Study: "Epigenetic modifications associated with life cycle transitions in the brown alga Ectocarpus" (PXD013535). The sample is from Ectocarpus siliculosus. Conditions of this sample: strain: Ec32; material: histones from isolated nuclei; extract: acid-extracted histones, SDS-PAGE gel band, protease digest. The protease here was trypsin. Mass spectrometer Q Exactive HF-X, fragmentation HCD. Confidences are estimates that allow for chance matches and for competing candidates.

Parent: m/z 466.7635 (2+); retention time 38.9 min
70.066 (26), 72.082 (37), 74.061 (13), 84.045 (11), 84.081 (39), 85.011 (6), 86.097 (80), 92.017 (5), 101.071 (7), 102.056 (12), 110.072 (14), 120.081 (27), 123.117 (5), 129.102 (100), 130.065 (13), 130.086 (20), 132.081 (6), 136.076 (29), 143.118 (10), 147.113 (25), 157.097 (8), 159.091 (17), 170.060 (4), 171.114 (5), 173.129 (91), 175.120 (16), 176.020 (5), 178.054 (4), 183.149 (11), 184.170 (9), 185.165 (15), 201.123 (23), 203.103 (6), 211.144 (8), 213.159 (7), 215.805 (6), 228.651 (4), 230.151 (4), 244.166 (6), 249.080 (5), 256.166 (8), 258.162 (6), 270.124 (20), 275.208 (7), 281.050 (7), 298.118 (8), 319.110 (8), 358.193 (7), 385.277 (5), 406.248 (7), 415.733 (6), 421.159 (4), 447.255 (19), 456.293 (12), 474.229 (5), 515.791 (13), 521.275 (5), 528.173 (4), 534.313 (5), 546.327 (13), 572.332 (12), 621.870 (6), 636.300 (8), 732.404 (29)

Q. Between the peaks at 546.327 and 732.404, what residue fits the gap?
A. Subtraction gives 186.077, which matches the residue mass of tryptophan (W) (186.079).

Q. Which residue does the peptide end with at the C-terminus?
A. Lysine [K].

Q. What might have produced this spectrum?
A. TVWVSGGVK
Match confidence: 0.99

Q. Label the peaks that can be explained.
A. y1-H2O (129.102); a2 (173.129); Imm-K-NH3 (84.081); Imm-V (72.082); y7 (732.404); y1 (147.113); b2 (201.123); y1-NH3 (130.086); y5 (447.255); Imm-W (159.091); y6 (546.327); a1 (74.061); y7-NH3^2 (358.193)

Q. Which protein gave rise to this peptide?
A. Uncharacterized protein (Esi_0054_0100, D7G417), residues 74 to 82.

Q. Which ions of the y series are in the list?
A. y1, y5, y6 and y7.